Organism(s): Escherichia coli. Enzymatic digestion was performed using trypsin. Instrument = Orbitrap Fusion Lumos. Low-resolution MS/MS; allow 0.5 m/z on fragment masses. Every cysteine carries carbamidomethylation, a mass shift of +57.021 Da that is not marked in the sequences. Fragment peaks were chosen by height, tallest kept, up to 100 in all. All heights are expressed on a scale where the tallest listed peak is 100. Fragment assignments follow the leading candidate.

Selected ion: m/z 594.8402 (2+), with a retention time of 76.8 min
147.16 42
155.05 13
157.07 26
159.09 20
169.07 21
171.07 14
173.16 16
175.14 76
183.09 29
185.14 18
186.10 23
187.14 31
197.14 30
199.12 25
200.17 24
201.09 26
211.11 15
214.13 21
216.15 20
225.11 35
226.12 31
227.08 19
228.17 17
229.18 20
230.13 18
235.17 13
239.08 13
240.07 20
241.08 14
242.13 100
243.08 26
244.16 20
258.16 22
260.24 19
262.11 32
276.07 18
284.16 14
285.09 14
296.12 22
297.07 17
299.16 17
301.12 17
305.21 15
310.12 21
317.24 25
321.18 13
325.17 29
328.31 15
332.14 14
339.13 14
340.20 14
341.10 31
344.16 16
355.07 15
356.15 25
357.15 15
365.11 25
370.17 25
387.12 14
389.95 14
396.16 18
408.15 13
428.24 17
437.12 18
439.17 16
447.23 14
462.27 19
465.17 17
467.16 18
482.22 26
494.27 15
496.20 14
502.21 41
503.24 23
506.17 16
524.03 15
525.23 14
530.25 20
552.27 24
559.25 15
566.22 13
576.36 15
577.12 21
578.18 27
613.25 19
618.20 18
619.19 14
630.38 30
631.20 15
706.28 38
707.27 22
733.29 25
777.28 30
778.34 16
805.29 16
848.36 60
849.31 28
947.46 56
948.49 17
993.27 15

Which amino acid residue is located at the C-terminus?
The residue is lysine (K).

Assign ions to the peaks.
147.16 y1, 214.13 a2, 225.11 b2-NH3, 242.13 b2 or y2-H2O, 260.24 y2, 299.16 y3-H2O, 317.24 y3, 341.10 b3, 502.21 y5, 559.25 b5, 613.25 y6-NH3, 630.38 y6, 631.20 y6 M+1, 777.28 y7, 778.34 y7 M+1, 848.36 y8, 849.31 y8 M+1, 947.46 y9, 948.49 y9 M+1

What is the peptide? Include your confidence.
1. LQVAFQGQGIK, 0.99

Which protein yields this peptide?
DNA helicase II (uvrD, P03018), residues 698 to 708.

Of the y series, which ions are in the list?
y1, y2, y3, y5, y6, y7, y8 and y9.

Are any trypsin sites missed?
Zero.

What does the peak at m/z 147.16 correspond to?
The signal at m/z 147.16 corresponds to y1, namely the last residue (K), charge 1+.